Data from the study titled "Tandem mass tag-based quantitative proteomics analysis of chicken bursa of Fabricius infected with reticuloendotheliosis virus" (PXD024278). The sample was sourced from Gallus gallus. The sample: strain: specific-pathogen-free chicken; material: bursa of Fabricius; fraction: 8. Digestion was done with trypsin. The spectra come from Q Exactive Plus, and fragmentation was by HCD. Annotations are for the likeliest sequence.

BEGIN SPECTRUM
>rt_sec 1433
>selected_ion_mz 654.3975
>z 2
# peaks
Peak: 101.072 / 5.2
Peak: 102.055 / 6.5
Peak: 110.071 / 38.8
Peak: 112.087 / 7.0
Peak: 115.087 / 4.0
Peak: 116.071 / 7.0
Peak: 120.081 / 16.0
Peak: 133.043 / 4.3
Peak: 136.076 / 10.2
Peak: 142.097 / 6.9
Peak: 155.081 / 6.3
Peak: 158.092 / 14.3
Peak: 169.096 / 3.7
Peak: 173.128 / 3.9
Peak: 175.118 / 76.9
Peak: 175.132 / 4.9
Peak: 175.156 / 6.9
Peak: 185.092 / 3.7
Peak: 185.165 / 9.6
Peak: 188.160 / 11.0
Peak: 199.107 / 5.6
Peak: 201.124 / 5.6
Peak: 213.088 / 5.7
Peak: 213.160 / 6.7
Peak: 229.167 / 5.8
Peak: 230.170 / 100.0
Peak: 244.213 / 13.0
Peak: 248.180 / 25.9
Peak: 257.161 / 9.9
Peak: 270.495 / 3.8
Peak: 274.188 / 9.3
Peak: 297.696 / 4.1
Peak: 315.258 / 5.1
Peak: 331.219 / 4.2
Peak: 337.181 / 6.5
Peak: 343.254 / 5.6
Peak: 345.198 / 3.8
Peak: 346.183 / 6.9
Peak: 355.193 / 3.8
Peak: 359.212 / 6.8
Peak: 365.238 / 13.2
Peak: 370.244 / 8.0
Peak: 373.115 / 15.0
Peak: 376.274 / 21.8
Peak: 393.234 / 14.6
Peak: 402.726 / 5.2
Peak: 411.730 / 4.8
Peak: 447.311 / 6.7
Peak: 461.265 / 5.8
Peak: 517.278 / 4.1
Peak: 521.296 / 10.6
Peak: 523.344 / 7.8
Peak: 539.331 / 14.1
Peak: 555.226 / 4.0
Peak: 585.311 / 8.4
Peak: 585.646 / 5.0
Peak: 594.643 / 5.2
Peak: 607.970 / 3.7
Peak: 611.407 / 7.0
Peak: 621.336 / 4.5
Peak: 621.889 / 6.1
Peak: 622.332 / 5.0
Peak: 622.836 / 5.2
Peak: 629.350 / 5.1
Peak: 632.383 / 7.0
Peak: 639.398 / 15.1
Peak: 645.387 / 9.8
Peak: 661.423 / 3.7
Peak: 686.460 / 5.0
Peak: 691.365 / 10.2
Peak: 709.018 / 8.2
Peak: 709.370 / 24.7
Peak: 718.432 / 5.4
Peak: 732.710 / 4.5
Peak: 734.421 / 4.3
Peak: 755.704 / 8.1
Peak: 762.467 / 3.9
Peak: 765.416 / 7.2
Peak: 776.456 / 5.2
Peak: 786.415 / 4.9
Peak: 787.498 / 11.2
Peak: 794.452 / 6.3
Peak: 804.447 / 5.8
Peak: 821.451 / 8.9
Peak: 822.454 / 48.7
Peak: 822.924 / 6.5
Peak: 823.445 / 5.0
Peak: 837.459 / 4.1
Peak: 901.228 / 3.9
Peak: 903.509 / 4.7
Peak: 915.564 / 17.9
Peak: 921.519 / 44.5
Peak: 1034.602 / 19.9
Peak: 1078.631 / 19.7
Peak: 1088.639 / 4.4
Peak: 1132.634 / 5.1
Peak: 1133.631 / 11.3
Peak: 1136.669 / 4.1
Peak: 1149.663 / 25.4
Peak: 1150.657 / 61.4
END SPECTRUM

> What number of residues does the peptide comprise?
9 residues.

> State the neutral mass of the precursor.
It comes to 1306.780 Da, via (m/z − 1.00728) × 2.

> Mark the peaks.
{"cleaved tag": 230.17, "y1": 175.12, "b5": 822.45, "b6": 921.52, "b4": 709.37, "b7": 1034.60, "y8": 915.56, "b1": 393.23, "y1-NH3": 158.09, "a1": 365.24, "y7": 787.50, "b2": 521.30, "imm Y": 136.08, "b4-H2O": 691.37, "y2-NH3": 257.16, "p-H2O 2+": 645.39, "y2": 274.19, "y3-NH3": 370.24, "imm R-NH3": 112.09, "b5-H2O": 804.45, "imm Q": 101.07, "b3": 622.33, "y6": 686.46, "b6-H2O": 903.51}

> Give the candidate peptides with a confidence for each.
#1 [TMT6plex]-YQTSLVLVR, high, 99%

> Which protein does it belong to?
Platelet-derived growth factor receptor beta (PDGFRB, A0A8V0YZE5), residues 475 to 483.

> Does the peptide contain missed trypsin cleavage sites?
Count: 0.

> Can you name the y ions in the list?
y1, y2, y6, y7 and y8.